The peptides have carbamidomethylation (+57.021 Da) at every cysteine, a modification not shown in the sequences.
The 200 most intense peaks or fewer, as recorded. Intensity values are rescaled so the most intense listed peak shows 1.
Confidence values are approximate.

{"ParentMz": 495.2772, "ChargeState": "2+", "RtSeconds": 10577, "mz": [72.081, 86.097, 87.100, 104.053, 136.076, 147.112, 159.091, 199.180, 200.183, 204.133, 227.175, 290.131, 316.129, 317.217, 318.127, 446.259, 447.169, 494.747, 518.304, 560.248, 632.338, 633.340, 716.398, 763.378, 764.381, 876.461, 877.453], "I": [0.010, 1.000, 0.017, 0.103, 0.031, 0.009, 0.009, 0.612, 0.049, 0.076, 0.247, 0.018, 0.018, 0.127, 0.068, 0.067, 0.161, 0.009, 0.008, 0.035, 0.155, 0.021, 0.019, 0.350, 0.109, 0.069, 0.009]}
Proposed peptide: LLMWEIGK, probability 0.99
Calculated mass: 988.5416 Da
Error: -1.7 ppm
Cleavages seen: 7 of 7
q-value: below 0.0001
Protein's organism: Pseudomonas putida
Neutral mass: 988.540 Da
Peak annotations: 147.112 -> y1 +K | 204.133 -> y2 +G | 317.217 -> y3 +I | 446.259 -> y4 +E | 632.338 -> y5 +W | 763.378 -> y6 +M | 876.461 -> y7 +L | 227.175 -> b2 +LL | 199.180 -> a2 | 290.131 -> internal-MW-CO | 316.129 -> internal-WE | 318.127 -> internal-MW | 447.169 -> internal-MWE | 560.248 -> internal-LMWE | 86.097 -> Imm-L/I | 104.053 -> Imm-M | 159.091 -> Imm-W | 87.100 -> Imm-L/I iso1 | 200.183 -> a2 iso1 | 633.340 -> y5 iso1 | 764.381 -> y6 iso1

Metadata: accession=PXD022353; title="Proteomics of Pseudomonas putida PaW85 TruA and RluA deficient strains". Sample source (organism): Pseudomonas putida KT2440. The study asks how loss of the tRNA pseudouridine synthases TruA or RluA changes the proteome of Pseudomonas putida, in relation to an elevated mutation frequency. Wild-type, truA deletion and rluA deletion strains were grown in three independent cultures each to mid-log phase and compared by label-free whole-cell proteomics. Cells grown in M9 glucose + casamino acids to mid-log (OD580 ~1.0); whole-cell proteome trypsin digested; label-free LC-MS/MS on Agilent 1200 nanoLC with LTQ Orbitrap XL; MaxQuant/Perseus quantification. Protease: trypsin. The peptides were measured on LTQ Orbitrap XL.